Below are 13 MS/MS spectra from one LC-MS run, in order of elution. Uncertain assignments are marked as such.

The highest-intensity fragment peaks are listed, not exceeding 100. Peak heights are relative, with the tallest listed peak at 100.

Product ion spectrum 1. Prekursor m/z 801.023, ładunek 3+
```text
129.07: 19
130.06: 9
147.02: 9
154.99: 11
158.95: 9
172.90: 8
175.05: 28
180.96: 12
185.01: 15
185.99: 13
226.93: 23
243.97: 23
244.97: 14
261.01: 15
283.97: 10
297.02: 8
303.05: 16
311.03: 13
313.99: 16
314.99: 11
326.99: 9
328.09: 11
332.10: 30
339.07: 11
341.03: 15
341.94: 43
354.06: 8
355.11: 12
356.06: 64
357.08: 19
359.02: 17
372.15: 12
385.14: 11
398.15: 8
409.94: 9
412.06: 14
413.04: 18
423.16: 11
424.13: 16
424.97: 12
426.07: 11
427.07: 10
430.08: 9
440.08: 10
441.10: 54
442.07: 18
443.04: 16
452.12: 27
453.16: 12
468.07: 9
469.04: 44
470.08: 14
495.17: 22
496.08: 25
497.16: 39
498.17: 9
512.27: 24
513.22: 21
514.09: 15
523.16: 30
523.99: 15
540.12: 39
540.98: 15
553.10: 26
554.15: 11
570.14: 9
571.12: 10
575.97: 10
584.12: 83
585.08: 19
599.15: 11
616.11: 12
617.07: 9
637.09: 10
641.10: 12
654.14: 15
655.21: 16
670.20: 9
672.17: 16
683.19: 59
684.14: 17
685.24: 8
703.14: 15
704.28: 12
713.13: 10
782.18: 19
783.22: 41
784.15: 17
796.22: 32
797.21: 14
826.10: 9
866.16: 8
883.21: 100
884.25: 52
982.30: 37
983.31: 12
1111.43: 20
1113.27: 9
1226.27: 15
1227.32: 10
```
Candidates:
1. QDDATGAGQDSEN(+0.98)EVSLVSGHQR	favoured
2. QDDATGAGQ(+0.98)DSENEVSLVSGHQR	outside chance
The site of the modification is ambiguous.
Precursor neutral mass: 2400.047 Da
Interpreted peaks (first sequence): y1 175.05; y2 303.05; y3 440.08; y4 497.16; y5 584.12; y6 683.19; y7 796.22; y8 883.21; y9 982.30; y10 1111.43; b2 243.97; b3 359.02; b4 430.08; b2-NH3 226.93; b7-H2O 641.10; b3-NH3 or y6^2+ 341.94; y4 13C 498.17; y5 13C 585.08; y6 13C 684.14; y7 13C 797.21; y8 13C 884.25; y9 13C 983.31

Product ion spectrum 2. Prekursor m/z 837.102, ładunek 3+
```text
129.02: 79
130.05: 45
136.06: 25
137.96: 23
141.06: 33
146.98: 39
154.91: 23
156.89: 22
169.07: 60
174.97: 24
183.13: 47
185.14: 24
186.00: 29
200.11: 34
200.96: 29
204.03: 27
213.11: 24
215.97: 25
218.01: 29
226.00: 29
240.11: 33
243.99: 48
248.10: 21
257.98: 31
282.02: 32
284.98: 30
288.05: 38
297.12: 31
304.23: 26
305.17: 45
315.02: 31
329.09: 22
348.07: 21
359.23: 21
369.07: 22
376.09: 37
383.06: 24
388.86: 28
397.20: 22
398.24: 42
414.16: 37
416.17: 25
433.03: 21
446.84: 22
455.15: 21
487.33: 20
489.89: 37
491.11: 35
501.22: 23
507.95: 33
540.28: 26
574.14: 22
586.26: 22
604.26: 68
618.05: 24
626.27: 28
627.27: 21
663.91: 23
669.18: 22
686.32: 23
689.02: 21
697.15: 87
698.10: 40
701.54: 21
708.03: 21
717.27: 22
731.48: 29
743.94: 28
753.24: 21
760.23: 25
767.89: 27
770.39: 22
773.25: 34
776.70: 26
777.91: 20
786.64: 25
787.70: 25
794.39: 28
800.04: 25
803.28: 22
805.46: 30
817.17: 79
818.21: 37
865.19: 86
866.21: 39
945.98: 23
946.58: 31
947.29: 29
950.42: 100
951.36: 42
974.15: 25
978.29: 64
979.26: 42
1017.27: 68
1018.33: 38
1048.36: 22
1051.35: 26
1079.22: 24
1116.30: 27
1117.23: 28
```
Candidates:
1. SPRPTSAPAITQGQ(+0.98)VAEGGVLDASAK	uncertain
2. SPRPTSAPAITQ(+0.98)GQVAEGGVLDASAK	outside chance
The site of the modification is ambiguous.
Precursor neutral mass: 2508.284 Da
Interpreted peaks (first sequence): y1 146.98; y2 218.01; y3 305.17; y4 376.09; y6 604.26; y8 760.23; y9 817.17; y11 1017.27; y12 1116.30; b6 626.27; b8 794.39; b9 865.19; b9^2+ 433.03; b10 978.29; b10^2+ 489.89; b11 1079.22; b11^2+ 540.28; a2 156.89; b7 or b14^2+ 697.15; y9 13C 818.21; b9 13C 866.21; b10 13C 979.26; y11 13C 1018.33

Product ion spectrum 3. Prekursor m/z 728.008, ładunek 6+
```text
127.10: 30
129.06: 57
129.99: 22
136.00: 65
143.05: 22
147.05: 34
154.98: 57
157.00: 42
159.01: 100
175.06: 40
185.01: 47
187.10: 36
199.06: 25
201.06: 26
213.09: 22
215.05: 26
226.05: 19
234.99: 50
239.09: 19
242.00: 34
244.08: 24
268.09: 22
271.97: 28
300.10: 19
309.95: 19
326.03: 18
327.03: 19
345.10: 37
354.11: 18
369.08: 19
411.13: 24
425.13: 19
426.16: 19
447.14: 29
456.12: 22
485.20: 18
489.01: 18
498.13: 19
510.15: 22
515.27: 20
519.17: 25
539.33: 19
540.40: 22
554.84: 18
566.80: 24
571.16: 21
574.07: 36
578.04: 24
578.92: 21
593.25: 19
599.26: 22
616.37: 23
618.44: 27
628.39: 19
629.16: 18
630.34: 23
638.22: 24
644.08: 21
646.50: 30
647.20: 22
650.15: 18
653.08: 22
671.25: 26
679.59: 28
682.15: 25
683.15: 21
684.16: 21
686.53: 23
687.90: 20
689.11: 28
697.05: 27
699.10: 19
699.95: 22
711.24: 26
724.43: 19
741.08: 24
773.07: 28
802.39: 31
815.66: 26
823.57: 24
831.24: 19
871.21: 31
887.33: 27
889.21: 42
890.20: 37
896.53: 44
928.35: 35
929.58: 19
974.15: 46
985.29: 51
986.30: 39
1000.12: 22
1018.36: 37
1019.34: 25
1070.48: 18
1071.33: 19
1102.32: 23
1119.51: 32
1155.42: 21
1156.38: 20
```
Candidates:
1. SVPGITSTPHPM(+15.99)DHPSAFYSPPHN(+0.98)GLLTDHHESLDNDVAR	uncertain
2. SVP(+15.99)GITSTPHPMDHPSAFYSPPHN(+0.98)GLLTDHHESLDNDVAR	outside chance
The site of the modification is ambiguous.
Precursor neutral mass: 4362.004 Da
Interpreted peaks (first sequence): y1 175.06; y3 345.10; y5 574.07; y6 689.11; y7 802.39; y8 889.21; y9 1018.36; y10 1155.42; y16^2+ 896.53; y20^2+ 1119.51; b2 187.10; y1-H2O 157.00; y6-H2O 671.25; a2 159.01; imm Y 136.00; y9 13C 1019.34

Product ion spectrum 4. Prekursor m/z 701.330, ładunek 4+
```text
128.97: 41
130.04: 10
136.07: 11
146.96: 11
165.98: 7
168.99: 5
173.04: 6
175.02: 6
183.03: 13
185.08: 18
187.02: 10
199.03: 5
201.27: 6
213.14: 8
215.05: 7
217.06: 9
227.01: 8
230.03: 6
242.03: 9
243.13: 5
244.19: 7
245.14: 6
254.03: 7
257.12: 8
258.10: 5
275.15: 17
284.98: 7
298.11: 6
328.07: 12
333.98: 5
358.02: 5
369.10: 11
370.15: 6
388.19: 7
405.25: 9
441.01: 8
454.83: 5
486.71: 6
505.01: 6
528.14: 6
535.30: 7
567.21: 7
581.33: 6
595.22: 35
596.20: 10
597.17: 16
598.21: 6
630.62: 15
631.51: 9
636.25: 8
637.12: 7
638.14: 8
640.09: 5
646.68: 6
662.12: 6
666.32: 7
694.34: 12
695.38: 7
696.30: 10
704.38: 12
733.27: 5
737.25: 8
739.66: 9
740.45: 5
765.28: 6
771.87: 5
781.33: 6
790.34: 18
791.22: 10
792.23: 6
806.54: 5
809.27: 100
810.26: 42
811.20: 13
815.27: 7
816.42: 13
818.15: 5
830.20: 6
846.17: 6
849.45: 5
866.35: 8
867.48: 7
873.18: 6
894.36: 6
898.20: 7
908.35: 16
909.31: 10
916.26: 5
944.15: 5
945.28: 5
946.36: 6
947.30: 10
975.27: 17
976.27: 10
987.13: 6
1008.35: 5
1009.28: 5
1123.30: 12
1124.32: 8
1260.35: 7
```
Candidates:
1. RFES(+79.97)IPDM(+15.99)LELDHLTVSGDVTFGK	uncertain
Precursor neutral mass: 2801.291 Da
Interpreted peaks: y1 146.96; y6 666.32; y9 909.31; y12^2+ 630.62; y15^2+ 809.27; y16^2+ 866.35; b3^2+ 217.06; b12^2+ 771.87; b15^2+ 947.30; y2-NH3 187.02; a1 or y1-H2O 128.97; y8 or b6 810.26

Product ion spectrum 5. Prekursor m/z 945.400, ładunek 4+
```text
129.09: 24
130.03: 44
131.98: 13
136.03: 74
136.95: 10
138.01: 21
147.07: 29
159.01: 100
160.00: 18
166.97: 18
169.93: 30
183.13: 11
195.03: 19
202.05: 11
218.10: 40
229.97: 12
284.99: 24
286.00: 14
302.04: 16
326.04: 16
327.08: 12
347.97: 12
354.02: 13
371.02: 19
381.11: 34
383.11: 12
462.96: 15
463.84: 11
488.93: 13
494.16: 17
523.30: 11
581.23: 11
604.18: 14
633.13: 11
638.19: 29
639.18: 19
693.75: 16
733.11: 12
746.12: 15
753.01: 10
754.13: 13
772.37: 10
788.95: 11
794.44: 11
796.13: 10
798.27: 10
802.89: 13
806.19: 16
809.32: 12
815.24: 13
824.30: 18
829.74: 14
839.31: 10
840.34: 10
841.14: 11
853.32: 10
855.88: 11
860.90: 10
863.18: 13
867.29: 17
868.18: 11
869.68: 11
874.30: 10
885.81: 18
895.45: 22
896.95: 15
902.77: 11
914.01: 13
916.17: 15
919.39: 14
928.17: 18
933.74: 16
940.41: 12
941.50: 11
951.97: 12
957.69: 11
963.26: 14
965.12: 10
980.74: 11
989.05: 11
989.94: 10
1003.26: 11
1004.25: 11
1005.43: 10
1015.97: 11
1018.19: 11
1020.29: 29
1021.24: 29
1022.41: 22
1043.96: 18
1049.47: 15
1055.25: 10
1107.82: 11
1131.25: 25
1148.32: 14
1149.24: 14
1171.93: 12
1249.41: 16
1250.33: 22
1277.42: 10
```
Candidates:
1. WDSYDNFS(+79.97)GHRDDGM(+15.99)EEVVGHTQGPLDGSLYAK	outside chance
2. WDS(+79.97)YDNFSGHRDDGM(+15.99)EEVVGHTQGPLDGSLYAK	outside chance
3. WDSYDNFSGHRDDGM(+15.99)EEVVGHT(+79.97)QGPLDGSLYAK	outside chance
The site of the modification is ambiguous.
Precursor neutral mass: 3777.571 Da
Interpreted peaks (first sequence): y1 147.07; y2 218.10; y3 381.11; y4 494.16; y5 581.23; y6 638.19; y9 963.26; y12 1249.41; y17^2+ 885.81; b2 302.04; b7 928.17; b15^2+ 940.41; y1-NH3 130.03; b3-H2O 371.02; y10 or b17-H3PO4^2+ 1020.29; y11 or b20-H3PO4^2+ 1148.32; imm Y 136.03; imm W 159.01

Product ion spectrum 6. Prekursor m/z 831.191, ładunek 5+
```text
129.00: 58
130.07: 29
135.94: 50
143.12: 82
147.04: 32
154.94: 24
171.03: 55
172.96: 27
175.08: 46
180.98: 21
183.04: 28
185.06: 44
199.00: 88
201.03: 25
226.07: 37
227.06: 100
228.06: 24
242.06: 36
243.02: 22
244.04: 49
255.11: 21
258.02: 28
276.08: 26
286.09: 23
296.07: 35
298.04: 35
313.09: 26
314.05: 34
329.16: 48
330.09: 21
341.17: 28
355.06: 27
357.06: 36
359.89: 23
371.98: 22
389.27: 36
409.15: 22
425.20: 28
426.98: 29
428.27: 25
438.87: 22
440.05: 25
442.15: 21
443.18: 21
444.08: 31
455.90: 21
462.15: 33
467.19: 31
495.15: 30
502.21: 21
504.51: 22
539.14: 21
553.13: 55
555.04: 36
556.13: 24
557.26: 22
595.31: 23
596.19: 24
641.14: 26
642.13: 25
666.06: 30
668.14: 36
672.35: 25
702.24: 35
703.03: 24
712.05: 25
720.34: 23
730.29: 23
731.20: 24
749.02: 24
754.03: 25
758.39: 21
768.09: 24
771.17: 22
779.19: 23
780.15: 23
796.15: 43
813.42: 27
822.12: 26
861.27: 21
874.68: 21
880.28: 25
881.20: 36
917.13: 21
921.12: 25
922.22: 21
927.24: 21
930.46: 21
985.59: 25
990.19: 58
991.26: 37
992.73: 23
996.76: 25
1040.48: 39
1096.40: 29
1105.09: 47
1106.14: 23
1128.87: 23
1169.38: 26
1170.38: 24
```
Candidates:
1. AVASEDM(+15.99)PESLPEAEQLLQQHAGIKDEIDGHQDSYQR isolated at M+1	favoured
2. AVASEDM(+15.99)PESLPEAEQLLQQHAGIKDEIDGHQ(+0.98)DSYQR	outside chance
Precursor neutral mass: 4150.919 Da (M+1 peak)
Interpreted peaks (first sequence): y1 175.08; y4 553.13; y5 668.14; y6 796.15; y7^2+ 467.19; y8 990.19; y9 1105.09; y20^2+ 1169.38; b2 171.03; b3 242.06; b4 329.16; b7 720.34; y6-NH3 779.19; b5-H2O 440.05; a2 143.12; imm Y 135.94; y8 13C 991.26; y9 13C 1106.14

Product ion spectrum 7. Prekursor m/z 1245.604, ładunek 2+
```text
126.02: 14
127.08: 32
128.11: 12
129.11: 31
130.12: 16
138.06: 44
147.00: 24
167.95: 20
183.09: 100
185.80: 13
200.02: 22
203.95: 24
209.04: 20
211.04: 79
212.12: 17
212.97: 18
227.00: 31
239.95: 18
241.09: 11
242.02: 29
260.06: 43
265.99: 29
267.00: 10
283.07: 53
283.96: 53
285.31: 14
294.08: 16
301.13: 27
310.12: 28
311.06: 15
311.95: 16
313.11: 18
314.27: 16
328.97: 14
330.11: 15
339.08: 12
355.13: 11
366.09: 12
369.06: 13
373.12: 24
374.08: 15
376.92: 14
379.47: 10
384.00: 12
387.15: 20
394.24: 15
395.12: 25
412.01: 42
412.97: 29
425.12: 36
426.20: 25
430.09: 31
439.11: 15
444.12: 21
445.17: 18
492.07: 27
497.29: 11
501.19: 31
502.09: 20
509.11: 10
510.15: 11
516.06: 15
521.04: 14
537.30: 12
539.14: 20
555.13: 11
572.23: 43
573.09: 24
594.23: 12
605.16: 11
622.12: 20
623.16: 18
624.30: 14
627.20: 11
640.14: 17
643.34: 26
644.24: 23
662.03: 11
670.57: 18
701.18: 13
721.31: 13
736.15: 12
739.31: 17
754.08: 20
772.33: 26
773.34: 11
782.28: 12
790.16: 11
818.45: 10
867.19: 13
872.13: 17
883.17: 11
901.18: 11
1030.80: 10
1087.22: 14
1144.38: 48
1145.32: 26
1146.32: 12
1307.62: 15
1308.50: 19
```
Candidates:
1. EK(+43.01)EPIVDNTNYGADEEAAGALLK	probable
Formula: C106H168N28O41 | Calculated monoisotopic mass: 2489.1922 Da | Intensity explained: 32% | Precursor neutral mass: 2489.193 Da | Stretches of unproven order: E1-K2, P4-I5, D7-N10, G12-E15
Interpreted peaks: y1 147.00; y2 260.06; y3 373.12; y4 444.12; y5 501.19; y6 572.23; y7 643.34; y8 772.33; y12 1144.38; y13 1307.62; b2 301.13; b3 430.09; b5 640.14; b6 739.31; y2-H2O 242.02; y3-H2O 355.13; b2-H2O 283.07; b2-NH3 283.96; b3-H2O 412.01; b4-H2O 509.11; b4-NH3 510.15; b5-H2O 622.12; b6-H2O 721.31; y8 13C 773.34; y12 13C 1145.32

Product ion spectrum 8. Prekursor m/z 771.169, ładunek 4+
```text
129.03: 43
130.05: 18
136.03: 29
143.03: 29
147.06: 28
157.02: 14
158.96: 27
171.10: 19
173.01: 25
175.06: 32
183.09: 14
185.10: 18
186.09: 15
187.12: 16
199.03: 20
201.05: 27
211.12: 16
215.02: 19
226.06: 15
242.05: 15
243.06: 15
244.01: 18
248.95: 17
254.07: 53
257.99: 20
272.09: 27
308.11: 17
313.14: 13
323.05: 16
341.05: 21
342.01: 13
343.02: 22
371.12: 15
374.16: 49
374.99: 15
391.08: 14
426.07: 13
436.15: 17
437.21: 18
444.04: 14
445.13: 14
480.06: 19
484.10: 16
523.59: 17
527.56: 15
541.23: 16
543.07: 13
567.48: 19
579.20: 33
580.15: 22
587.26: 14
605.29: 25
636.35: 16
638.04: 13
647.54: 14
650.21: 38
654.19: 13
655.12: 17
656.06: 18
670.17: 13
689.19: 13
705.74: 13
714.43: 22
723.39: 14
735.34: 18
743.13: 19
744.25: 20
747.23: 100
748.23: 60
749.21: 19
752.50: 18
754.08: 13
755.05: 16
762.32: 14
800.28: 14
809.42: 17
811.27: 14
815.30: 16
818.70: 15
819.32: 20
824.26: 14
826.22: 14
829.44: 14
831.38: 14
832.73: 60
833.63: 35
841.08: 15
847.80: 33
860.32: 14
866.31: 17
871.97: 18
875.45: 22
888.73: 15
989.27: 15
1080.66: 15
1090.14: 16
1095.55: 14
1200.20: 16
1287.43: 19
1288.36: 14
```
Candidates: not identified
Precursor neutral mass: 3080.647 Da

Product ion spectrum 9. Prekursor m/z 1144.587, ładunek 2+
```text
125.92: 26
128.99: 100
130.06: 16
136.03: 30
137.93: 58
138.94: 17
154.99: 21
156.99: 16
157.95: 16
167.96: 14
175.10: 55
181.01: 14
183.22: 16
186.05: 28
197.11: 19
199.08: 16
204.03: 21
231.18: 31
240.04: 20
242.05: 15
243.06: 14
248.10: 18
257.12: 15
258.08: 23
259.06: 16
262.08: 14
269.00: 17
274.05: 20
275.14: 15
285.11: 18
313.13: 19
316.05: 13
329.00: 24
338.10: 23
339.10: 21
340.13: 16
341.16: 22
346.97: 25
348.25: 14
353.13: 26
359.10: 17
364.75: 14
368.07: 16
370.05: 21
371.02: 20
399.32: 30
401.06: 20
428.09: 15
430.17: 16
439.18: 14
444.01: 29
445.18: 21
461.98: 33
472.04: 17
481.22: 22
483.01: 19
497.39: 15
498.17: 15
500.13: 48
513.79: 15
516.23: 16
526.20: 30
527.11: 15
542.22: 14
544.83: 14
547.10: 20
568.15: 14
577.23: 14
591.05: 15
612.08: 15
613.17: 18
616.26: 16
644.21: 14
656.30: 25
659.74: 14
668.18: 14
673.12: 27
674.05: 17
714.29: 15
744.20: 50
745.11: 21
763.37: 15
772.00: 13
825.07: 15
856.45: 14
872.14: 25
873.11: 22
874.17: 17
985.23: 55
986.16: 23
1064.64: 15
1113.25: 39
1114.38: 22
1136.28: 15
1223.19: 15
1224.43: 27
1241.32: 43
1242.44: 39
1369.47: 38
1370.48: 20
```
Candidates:
1. KFAN(+0.98)SLTGVQQQLQAFSTYR	probable
Formula: C102H158N28O32 | Calculated monoisotopic mass: 2287.1597 Da | Intensity explained: 34% | Precursor neutral mass: 2287.159 Da | Stretches of unproven order: K1-A3, S5-V9
Interpreted peaks: y1 175.10; y2 338.10; y3 439.18; y4 526.20; y5 673.12; y6 744.20; y7 872.14; y8 985.23; y9 1113.25; y10 1241.32; y11 1369.47; b3 346.97; b4 461.98; y1-H2O 156.99; y10-NH3 1224.43; b2-H2O 258.08; b3-H2O 329.00; b4-H2O 444.01; b6-H2O 644.21; a2 248.10; b7 or y13^2+ 763.37; imm Y 136.03; y8 13C 986.16; y9 13C 1114.38; y10 13C 1242.44; y11 13C 1370.48

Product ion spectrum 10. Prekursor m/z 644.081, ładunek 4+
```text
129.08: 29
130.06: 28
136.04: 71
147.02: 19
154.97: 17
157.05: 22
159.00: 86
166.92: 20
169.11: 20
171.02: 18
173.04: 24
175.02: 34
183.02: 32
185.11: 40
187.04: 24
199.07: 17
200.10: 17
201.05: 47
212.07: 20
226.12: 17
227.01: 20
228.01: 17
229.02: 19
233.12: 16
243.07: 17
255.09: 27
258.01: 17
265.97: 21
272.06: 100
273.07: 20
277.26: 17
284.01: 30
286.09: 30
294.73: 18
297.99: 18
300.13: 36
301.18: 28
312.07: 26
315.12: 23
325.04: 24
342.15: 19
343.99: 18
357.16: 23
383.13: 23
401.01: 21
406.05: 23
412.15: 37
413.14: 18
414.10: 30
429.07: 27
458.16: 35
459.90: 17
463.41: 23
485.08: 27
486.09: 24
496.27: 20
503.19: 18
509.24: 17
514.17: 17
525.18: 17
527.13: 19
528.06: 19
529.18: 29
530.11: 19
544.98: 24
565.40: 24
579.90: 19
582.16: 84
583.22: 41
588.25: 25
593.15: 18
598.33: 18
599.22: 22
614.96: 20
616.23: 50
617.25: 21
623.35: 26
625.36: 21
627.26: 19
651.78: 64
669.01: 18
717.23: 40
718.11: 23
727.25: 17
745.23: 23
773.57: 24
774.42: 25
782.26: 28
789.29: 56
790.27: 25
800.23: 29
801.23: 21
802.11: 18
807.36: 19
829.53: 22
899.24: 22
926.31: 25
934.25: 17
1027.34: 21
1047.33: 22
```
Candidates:
1. KYNPIPSVQLMGN(+0.98)GFHFLAGEPR	probable
Formula: C118H177N31O32S | Calculated monoisotopic mass: 2572.2897 Da | Intensity explained: 30% | Precursor neutral mass: 2572.295 Da | Stretches of unproven order: K1-N3, S7-Q9, N13-F15, F17-L18
Interpreted peaks: y1 175.02; y2 272.06; y3^2+ 201.05; y4 458.16; y5 529.18; y7 789.29; y8 926.31; y11^2+ 623.35; y12^2+ 651.78; y13^2+ 717.23; b3 406.05; b4 503.19; b5 616.23; b6^2+ 357.16; b9^2+ 514.17; y1-H2O 157.05; y2-NH3 255.09; y3-H2O 383.13; b5-NH3 599.22; imm Y 136.04; b5 13C 617.25; y7 13C 790.27

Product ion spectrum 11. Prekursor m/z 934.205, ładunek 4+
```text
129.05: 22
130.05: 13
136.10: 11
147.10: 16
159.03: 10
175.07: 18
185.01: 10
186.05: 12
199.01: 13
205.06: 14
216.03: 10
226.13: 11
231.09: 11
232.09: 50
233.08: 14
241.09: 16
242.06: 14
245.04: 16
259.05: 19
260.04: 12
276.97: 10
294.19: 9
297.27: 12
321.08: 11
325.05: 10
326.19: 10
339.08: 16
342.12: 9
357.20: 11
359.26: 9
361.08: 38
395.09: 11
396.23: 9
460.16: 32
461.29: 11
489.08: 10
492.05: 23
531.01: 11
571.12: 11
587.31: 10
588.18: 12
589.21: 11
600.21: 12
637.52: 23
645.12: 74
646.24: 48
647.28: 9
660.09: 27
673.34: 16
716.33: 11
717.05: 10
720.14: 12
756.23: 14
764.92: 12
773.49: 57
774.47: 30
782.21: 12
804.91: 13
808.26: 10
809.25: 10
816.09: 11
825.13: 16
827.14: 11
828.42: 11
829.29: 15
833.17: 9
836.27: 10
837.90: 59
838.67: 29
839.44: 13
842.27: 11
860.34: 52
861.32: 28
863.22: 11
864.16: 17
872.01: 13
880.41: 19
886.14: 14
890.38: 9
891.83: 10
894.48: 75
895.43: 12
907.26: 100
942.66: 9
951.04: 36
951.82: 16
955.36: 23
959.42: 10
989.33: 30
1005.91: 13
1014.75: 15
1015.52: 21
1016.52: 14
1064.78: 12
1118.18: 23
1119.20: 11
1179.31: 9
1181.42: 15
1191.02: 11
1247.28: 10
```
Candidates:
1. KPLNFQNLPEHLDQLLQVDN(+0.98)EEEESQGQVEGR	favoured
2. KPLNFQNLPEHLDQLLQ(+0.98)VDNEEEESQGQVEGR	outside chance
The site of the modification is ambiguous.
Precursor neutral mass: 3732.791 Da
Interpreted peaks (first sequence): y1 175.07; y2 232.09; y3 361.08; y4 460.16; y5 588.18; y6 645.12; y7 773.49; y8 860.34; y9 989.33; b2 226.13; b3 339.08; b5 600.21; b8 955.36; b12^2+ 716.33; b14^2+ 837.90; b15^2+ 894.48; b16^2+ 951.04; b18^2+ 1064.78; y7-NH3 756.23; b7 or y8-H2O 842.27; y4 13C 461.29; y7 13C 774.47; y8 13C 861.32

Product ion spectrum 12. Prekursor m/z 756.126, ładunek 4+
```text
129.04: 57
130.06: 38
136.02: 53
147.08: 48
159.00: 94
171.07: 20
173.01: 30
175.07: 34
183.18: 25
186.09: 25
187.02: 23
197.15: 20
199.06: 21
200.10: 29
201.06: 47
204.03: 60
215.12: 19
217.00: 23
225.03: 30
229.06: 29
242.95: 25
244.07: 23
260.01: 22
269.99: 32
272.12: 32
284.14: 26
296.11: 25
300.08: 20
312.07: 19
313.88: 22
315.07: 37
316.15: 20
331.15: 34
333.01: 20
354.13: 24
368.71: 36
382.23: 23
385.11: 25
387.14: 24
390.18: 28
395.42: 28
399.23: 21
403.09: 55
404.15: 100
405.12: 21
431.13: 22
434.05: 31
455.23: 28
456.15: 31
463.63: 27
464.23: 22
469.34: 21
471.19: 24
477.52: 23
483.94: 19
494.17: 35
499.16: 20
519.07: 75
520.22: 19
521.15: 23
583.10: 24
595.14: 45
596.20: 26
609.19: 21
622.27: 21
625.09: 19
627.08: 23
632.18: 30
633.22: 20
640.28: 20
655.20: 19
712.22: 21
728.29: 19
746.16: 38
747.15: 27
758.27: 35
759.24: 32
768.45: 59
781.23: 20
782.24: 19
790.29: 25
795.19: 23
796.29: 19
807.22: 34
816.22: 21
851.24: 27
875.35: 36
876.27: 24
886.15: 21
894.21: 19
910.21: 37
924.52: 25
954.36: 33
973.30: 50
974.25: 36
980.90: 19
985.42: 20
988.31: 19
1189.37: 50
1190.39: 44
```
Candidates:
1. WLK(+43.01)HQAFVAELASHEGWLENIDAEGK	probable
Formula: C137H201N37O41 | Calculated monoisotopic mass: 3020.4781 Da | Intensity explained: 32% | Precursor neutral mass: 3020.475 Da | Stretches of unproven order: W1-L2, H4-Q5, V8-G16
Interpreted peaks: y1 147.08; y2 204.03; y3 333.01; y4 404.15; y5 519.07; y6 632.18; y7 746.16; y8 875.35; y9 988.31; y23^3+ 851.24; b2 300.08; b3 471.19; b5^2+ 368.71; b6 807.22; b7 954.36; b16^2+ 924.52; y1-H2O 129.04; y2-H2O 186.09; y4-NH3 387.14; y7-H2O 728.29; b6-NH3 790.29; a2 272.12; imm W 159.00; y4 13C 405.12; y5 13C 520.22; y8 13C 876.27

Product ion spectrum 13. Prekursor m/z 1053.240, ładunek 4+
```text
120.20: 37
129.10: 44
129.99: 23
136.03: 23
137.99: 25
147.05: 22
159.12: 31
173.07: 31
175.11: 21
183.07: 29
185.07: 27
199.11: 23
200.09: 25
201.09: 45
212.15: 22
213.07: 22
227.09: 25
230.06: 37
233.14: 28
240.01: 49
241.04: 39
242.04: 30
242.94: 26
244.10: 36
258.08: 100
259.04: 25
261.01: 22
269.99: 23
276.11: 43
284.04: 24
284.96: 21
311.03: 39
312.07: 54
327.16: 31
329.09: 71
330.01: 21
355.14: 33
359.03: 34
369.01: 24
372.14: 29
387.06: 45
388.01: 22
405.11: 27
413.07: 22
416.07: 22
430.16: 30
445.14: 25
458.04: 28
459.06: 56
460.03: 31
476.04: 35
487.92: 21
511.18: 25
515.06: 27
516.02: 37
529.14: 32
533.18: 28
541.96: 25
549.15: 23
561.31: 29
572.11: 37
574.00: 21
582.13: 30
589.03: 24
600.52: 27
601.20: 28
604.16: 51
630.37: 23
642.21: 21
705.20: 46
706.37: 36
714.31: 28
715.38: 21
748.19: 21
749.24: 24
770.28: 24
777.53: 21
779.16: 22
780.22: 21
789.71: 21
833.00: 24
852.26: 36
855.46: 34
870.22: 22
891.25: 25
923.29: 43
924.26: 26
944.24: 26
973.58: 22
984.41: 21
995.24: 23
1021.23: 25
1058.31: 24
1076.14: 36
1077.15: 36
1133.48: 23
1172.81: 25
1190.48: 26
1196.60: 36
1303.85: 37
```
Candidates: none found
Precursor neutral mass: 4208.931 Da

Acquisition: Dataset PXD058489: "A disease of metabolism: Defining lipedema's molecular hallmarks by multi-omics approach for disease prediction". Species sampled: Homo sapiens. Conditions of this sample: run type: fraction series; material: subcutaneous adipose tissue; fraction: gel slice 1. The digest was prepared with trypsin. MS/MS acquired on Orbitrap Fusion Lumos. The fragment scans are low resolution (about ±0.5 m/z).